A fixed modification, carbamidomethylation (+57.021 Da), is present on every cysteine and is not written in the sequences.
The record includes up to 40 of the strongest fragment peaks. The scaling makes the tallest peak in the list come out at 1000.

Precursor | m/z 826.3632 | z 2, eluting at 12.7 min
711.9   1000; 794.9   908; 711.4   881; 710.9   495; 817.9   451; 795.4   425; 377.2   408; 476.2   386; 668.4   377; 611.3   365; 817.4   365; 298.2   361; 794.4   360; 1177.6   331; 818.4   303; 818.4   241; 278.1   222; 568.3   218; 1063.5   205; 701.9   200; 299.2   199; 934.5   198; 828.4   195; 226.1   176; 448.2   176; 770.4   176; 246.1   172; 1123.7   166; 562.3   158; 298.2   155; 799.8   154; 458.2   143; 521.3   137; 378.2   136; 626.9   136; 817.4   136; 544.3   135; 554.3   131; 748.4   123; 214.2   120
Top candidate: DM[Oxidation]NVLEGEHEFTSK [fairly confident]
Modified residues: oxidation on M2; Molecular formula: C69H106N18O27S; Theoretical neutral mass: 1650.7196 Da; Error: -4.7 ppm; Backbone bonds with an ion: 6 of 13; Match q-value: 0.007; From protein: Nucleus-vacuole junction protein 1 (NVJ1, P38881); Species: Saccharomyces cerevisiae; Neutral mass: 1650.712 Da; Residues whose order the peaks leave open: D1-N3, G7-E8, E10-K14
Assigned peaks: [(246.1, "b(2)-NH3"), (377.2, "b(3)"), (378.2, "b(3) M+1"), (448.2, "a(4)"), (458.2, "b(4)-H2O"), (476.2, "b(4)"), (521.3, "b(9)++"), (611.3, "y(5)"), (748.4, "y(6)"), (817.4, "parent-H2O++"), (934.5, "y(8)"), (1063.5, "y(9)")]

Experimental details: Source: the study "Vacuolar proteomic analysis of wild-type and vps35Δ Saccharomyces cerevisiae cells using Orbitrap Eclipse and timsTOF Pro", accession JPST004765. The origin of the sample is Saccharomyces cerevisiae. Proteolysis: trypsin. Expect fragment mass errors of up to 0.5 m/z.